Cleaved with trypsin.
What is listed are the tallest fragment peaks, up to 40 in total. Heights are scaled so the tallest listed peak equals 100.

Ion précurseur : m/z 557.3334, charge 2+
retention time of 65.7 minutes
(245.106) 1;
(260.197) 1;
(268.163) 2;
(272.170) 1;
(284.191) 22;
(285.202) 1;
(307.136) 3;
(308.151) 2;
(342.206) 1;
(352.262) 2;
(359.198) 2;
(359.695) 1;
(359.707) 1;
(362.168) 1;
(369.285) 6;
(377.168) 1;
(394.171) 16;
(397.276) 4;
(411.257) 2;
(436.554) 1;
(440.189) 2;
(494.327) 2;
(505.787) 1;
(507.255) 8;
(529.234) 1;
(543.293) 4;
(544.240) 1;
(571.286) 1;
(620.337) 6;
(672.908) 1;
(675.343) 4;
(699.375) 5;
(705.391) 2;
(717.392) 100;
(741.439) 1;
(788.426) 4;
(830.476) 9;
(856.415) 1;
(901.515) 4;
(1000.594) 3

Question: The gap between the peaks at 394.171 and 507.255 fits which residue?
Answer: A gap of 113.084 fits leucine or isoleucine (L/I), residue mass 113.084.

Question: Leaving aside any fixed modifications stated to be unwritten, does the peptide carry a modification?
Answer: Yes. To be listed: carbamidomethylation on C9.

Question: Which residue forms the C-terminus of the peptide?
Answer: Lysine (K)

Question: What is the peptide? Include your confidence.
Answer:
  LGLIPLISC(cam)K	secure, 99%

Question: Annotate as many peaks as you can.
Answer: b3+ = 284.191; y2+ = 307.136; y6++ = 359.198; a4+ = 369.285; y3+ = 394.171; b4+ = 397.276; internal PLIS = 411.257; b5+ = 494.327; y4+ = 507.255; internal PLISC(cam) = 571.286; y5+ = 620.337; y6-H2O+ = 699.375; y6+ = 717.392; y7+ = 830.476